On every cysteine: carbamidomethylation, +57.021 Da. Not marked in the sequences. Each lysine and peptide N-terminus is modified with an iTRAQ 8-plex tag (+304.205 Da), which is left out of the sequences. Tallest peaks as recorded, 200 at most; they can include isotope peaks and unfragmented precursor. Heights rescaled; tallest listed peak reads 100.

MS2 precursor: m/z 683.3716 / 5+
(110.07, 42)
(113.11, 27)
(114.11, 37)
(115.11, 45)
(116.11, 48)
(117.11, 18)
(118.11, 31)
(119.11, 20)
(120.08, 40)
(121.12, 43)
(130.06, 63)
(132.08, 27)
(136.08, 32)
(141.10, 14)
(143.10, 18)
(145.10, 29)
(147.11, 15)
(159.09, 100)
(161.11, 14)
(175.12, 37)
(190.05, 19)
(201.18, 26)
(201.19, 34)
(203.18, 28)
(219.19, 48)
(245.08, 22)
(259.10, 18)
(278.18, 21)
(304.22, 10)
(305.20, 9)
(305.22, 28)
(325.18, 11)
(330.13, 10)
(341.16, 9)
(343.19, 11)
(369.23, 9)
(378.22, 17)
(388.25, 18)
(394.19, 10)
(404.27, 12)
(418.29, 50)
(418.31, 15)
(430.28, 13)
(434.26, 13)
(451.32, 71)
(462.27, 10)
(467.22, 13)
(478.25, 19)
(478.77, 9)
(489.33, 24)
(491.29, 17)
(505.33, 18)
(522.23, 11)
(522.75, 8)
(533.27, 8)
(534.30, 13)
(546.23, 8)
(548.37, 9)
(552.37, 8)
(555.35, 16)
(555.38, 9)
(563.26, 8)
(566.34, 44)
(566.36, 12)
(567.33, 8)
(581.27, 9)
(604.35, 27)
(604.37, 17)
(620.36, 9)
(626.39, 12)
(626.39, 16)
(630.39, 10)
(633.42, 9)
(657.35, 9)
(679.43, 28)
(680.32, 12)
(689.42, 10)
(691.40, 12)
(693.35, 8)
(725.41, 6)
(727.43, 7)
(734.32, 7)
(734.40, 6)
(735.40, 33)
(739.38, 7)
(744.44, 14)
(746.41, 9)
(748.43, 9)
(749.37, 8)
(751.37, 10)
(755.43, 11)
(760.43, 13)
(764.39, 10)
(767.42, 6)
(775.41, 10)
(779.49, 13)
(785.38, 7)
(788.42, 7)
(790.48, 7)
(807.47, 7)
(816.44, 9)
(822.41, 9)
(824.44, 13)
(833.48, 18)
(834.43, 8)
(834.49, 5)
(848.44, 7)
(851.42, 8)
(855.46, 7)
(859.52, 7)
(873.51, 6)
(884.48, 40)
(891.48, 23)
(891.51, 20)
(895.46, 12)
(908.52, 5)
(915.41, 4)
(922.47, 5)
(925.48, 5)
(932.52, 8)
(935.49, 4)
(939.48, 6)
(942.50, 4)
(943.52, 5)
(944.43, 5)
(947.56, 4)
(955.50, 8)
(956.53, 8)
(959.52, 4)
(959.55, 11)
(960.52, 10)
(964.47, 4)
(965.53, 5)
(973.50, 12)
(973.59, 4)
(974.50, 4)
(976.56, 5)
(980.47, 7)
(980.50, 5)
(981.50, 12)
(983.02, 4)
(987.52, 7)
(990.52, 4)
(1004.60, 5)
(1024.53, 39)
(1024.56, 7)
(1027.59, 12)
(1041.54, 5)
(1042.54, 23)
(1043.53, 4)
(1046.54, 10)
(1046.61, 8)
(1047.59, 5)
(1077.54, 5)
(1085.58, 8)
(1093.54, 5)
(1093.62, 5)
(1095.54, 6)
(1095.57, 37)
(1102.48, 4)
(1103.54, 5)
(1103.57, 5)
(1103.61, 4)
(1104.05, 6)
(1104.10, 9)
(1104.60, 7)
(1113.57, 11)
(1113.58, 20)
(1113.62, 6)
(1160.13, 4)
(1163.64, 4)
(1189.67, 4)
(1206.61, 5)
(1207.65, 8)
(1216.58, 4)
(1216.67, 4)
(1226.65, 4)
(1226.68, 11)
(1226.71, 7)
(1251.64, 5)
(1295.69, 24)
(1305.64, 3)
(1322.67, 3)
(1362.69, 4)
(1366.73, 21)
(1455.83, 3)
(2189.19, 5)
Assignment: LHAEEASALSAAAVNHSLEIWTQLDK
Assignment confidence: very high
Cleavages seen: 18 of 25
Assigned peaks:
  159.09 imm(W)
  451.32 y1
  418.29 b1
  116.11 reporter
  115.11 reporter
  566.34 y2
  121.12 reporter
  110.07 imm(H)
  884.48 b5
  1024.53 b7-H2O
  1095.57 b8-H2O
  114.11 reporter
  118.11 reporter
  679.43 y3
  113.11 reporter
  604.35 y7^2+
  1295.69 b10-H2O
  1042.54 b7
  1366.73 b11-H2O
  278.18 b2^2+
  119.11 reporter
  1113.58 b8
  891.51 y5-NH3
  478.25 b6^2+
  117.11 reporter
  378.22 b4^2+
  555.35 b2
  626.39 b3
  760.43 y10-NH3^2+
  973.50 b17-H2O^2+
  755.43 b4
  1226.68 b9
  330.13 AEE internal
  657.35 b10^2+
  955.50 b6
  1085.58 y17-NH3^2+
  807.47 y4
  767.42 y18^3+
  725.41 y9^2+
  1103.57 b19^2+
  908.52 y5
  935.49 y13-NH3^2+
  1160.13 b20^2+
  1189.67 y7-H2O
Looks chimeric with: EGLMVGISSGANTVAALR (3+), giving y1 175.12, y4 430.28, y6 630.39, b4 735.40, y10 959.52, y13 1216.67

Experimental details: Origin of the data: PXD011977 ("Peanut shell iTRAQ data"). The material is from Arachis hypogaea. Experimental condition: run type: fraction series; material: shell; extract: high-pH reversed-phase peptide fraction; itraq channels: mixed treatment conditions. Digestion of the proteins employed trypsin. Instrument of acquisition: TripleTOF 5600.